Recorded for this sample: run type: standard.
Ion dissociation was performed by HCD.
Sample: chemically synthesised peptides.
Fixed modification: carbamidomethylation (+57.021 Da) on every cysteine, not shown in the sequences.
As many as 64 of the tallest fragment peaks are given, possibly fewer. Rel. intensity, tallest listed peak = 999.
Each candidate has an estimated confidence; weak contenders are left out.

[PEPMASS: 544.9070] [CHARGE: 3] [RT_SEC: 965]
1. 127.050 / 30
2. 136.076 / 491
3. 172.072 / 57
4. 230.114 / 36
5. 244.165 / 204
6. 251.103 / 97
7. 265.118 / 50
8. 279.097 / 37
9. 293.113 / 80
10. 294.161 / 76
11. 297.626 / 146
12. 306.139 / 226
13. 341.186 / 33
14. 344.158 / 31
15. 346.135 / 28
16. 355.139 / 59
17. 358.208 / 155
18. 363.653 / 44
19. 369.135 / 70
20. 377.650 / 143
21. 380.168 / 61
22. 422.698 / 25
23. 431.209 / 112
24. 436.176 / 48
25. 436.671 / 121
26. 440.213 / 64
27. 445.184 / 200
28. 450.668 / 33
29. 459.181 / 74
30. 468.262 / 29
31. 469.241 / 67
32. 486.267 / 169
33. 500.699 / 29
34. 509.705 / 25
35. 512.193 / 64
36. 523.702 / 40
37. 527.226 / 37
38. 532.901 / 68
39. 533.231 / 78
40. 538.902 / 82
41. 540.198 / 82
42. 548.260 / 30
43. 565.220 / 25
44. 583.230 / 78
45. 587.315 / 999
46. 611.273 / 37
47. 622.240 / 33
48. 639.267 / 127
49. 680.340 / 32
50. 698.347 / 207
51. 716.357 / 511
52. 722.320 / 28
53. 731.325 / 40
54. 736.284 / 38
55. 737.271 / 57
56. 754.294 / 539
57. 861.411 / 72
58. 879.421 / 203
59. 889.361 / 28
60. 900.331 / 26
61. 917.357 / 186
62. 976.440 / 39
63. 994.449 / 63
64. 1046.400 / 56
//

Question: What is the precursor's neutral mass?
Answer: By the relation M = (m/z − 1.00728) × 3, M is 1631.699 Da.

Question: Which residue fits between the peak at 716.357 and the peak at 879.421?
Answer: Taking the difference yields 163.064, in agreement with tyrosine (Y), residue mass 163.063.

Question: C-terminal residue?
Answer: It is lysine (K).

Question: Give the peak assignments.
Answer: y_2 +PK = 244.165, y_3 +N = 358.208, y_4 +Q = 486.267, y_5 +T = 587.315, y_5++ = 294.161, y_6 +E = 716.357, y_7 +Y = 879.421, y_7++ = 440.213, y_8 +D = 994.449, y_12++ = 731.325, b_2 +GN = 172.072, b_4 +AH = 380.168, b_5 +C = 540.198, b_6 +V = 639.267, b_7 +D = 754.294, b_7++ = 377.650, b_8 +Y = 917.357, b_8++ = 459.181, b_9 +E = 1046.400, b_9++ = 523.702, y_3-NH3 = 341.186, y_4-NH3 = 469.241, y_6-H2O = 698.347, y_7-H2O = 861.411, y_7-H2O++ = 431.209, y_8-H2O = 976.440, y_12-H2O++ = 722.320, b_6-NH3 = 622.240, b_7-H2O = 736.284, b_7-NH3 = 737.271, b_7-NH3++ = 369.135, b_8-NH3 = 900.331, b_8-NH3++ = 450.668, b_10-H2O++ = 565.220, a_6 = 611.273, a_8 = 889.361, precursor-H2O+++ = 538.902, internal-TQ = 230.114, internal-DY-CO = 251.103, internal-YE-CO = 265.118, internal-DY = 279.097, internal-YE = 293.113, internal-TQN = 344.158, internal-HCVD = 512.193, immonium Y = 136.076

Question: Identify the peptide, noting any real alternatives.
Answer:
1. GNAHCVDYETQNPK [confident, 99%]

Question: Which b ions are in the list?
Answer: b2, b4, b5, b6, b7, b8 and b9.

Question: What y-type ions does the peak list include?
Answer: y2, y3, y4, y5, y6, y7, y8 and y12.

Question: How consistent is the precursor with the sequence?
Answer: Calculation gives m/z 544.9072, hence an error of -0.4 ppm.